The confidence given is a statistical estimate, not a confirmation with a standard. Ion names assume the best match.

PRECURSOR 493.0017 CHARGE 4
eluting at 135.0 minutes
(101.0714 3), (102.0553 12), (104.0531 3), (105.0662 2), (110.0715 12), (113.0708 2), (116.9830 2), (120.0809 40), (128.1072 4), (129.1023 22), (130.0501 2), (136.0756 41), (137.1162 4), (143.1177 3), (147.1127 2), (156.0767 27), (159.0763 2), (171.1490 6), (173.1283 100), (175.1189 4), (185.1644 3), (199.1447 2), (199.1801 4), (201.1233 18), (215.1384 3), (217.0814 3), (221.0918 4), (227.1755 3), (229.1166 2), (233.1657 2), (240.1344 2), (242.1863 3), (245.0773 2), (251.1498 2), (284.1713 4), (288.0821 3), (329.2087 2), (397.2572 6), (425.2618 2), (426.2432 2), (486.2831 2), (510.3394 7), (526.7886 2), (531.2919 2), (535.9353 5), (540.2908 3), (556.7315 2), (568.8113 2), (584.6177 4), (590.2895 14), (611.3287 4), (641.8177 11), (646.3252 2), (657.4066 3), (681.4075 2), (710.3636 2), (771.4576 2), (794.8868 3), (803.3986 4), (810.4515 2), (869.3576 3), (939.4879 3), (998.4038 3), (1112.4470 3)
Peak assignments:
mz,ion
173.1283,a(2)
136.0756,imm(Y)
120.0809,imm(F)
156.0767,y(1)
201.1233,b(2)
590.2895,y(14)+++
110.0715,imm(H)
102.0553,imm(E)
510.3394,y(4)
397.2572,y(3)
535.9353,y(13)+++
284.1713,y(2)
221.0918,YG internal
199.1801,IL-CO internal
803.3986,y(13)++
657.4066,y(5)
242.1863,LK internal
794.8868,y(13)-NH3++
227.1755,IL internal
217.0814,ED-CO internal
771.4576,y(6)
710.3636,y(11)++
329.2087,y(5)++
646.3252,y(10)++
245.0773,ED internal
Sequence: SIYGEKFEDENFILKH (confidence 99%)
Modifications: none
Formula: C91H133N21O28
Calculated mass: 1967.9629 Da
Explained intensity: 71%
Cleavages seen: 10 of 15
Protein match: Peptidyl-prolyl cis-trans isomerase A (PPIA, P62937)
Protein positions: 77-92
Protein's organism: Homo sapiens
Precursor neutral mass: 1967.978 Da
Order not fixed by the main ion series: S1-I2, G4-E5, F7-E10

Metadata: Source species: Homo sapiens. Experimental condition: material: breast tumour tissue (FFPE) spiked with super-SILAC mix. The technique used to fragment the peptides was HCD.